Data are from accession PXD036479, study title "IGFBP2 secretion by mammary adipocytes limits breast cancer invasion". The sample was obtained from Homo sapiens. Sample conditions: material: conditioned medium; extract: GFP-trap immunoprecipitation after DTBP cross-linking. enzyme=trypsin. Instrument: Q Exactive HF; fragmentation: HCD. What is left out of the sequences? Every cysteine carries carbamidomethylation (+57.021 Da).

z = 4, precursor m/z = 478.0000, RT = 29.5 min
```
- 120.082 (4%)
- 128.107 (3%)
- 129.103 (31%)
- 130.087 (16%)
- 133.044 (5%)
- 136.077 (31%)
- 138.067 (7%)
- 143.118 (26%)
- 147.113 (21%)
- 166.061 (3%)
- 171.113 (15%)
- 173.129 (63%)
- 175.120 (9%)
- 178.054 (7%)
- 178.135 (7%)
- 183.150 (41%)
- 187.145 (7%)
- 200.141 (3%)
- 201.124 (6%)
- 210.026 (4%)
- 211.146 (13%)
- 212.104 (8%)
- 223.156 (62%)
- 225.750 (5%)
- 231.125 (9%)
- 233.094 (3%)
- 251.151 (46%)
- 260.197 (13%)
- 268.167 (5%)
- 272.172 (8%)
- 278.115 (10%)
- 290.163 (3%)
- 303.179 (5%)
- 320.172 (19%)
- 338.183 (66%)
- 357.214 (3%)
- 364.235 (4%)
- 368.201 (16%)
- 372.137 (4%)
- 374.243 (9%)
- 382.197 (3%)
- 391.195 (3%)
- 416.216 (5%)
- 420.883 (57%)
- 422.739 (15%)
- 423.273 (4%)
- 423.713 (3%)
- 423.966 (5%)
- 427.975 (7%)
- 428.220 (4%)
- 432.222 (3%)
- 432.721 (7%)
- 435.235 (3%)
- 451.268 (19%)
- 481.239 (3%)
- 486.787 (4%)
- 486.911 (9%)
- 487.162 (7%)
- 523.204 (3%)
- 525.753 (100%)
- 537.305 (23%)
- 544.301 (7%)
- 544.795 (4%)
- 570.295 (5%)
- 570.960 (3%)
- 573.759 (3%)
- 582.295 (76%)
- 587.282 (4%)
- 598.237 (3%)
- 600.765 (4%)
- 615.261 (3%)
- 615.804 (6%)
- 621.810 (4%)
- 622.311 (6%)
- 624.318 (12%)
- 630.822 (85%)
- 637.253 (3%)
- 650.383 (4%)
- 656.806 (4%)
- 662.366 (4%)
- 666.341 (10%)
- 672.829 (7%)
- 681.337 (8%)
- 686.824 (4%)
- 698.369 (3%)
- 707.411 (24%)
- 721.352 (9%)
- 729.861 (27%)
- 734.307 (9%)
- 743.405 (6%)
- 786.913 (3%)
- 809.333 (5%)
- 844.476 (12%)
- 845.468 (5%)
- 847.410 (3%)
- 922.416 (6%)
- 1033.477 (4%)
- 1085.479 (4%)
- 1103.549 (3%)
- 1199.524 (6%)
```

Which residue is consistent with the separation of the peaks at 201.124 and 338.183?
The difference is 137.059, which corresponds to histidine (H), residue mass 137.059.

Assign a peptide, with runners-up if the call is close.
#1 SLHIPNCDKHGLYNLK - high

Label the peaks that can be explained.
y(1)-H2O: 129.103
y(1)-NH3: 130.087
imm(C(cam)): 133.044
imm(Y): 136.077
y(1): 147.113
a(2): 173.129
b(2): 201.124
y(2): 260.197
b(3)-H2O: 320.172
b(3): 338.183
y(3)-NH3: 357.214
int(LHI): 364.235
int(PNC): 372.137
y(3): 374.243
y(7)^2: 422.739
a(4): 423.273
y(14)^4: 427.975
b(4): 451.268
y(8)^2: 486.787
y(12)^3: 486.911
int(PNCD): 487.162
y(4): 537.305
y(9)^2: 544.301
y(14)^3: 570.295
int(PNCDK): 615.261
y(10)-NH3^2: 615.804
y(10)^2: 624.318
y(5): 650.383
b(6): 662.366
y(11)-NH3^2: 672.829
y(11)^2: 681.337
y(6): 707.411
y(12)-NH3^2: 721.352
y(12)^2: 729.861
y(7): 844.476